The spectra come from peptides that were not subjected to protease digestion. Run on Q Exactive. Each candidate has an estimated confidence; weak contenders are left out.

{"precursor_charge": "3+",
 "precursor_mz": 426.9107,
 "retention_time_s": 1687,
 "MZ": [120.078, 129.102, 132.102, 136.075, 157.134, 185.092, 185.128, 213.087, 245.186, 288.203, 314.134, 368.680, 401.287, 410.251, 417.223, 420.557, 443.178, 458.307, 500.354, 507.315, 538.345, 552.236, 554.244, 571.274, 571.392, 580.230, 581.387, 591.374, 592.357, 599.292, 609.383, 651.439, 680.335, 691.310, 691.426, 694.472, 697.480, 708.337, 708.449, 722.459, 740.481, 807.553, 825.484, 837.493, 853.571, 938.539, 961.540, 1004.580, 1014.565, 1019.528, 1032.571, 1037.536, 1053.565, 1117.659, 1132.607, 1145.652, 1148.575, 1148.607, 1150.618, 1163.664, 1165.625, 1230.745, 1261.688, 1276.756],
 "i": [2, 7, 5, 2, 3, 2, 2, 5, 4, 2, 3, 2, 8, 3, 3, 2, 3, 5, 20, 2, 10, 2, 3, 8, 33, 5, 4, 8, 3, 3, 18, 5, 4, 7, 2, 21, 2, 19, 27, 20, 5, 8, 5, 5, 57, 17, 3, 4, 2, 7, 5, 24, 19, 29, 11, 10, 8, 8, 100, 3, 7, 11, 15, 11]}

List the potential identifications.
KPDTEHAVIRL (99%)

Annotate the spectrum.
- y1, 132.102
- y2, 288.203
- y3, 401.287
- y4, 500.354
- y5, 571.392
- y6, 708.449
- y7, 837.493
- y8, 938.539
- y9, 1053.565
- y10, 1150.618
- b5, 571.274
- b6, 708.337
- y6-NH3, 691.426
- y10-H2O, 1132.607
- b5-NH3, 554.244
- b6-NH3, 691.310
- a6, 680.335
- PD-CO internal, 185.092
- PD internal, 213.087
- PDT internal, 314.134
- PDTE internal, 443.178
Apparently also in the isolation window: RPYYPRKALL/3 at m/z 426.26, with y2 245.186, b3 417.223, b7 961.540, b8 1032.571, b9 1145.652